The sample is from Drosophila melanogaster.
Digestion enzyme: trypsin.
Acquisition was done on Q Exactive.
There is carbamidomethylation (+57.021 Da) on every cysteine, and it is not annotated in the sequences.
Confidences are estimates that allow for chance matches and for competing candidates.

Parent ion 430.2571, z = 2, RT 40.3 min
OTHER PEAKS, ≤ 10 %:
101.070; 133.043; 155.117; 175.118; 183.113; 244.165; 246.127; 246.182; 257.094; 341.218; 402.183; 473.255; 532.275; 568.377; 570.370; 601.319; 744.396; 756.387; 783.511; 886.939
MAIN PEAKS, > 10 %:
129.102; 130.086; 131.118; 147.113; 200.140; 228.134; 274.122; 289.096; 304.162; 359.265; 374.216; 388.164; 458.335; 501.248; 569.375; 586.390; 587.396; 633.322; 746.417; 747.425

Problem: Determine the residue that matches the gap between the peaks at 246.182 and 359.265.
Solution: That is a gap of 113.083, so it matches leucine or isoleucine (L/I) (residue mass 113.084).

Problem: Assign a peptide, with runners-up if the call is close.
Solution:
#1 ICQVLVK [very strong]

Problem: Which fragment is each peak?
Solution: imm Q 101.07 | y1-H2O 129.10 | y1-NH3 130.09 | imm C(cam) 133.04 | y1 147.11 | a2 246.13 | y2 246.18 | b2 274.12 | int(QVL) 341.22 | y3 359.27 | int(CQV) 388.16 | b3 402.18 | y4 458.34 | a4 473.26 | b4 501.25 | y5-NH3 569.38 | y5 586.39 | y6 746.42

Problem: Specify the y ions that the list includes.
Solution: y1, y2, y3, y4, y5 and y6.

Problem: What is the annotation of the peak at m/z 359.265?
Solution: Ion y3 is the peak at m/z 359.265: the last 3 residues (LVK), charge 1+.

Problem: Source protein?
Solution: Uncharacterized protein, isoform A (Dmel\CG13337, A1Z9G7), residues 483 to 489.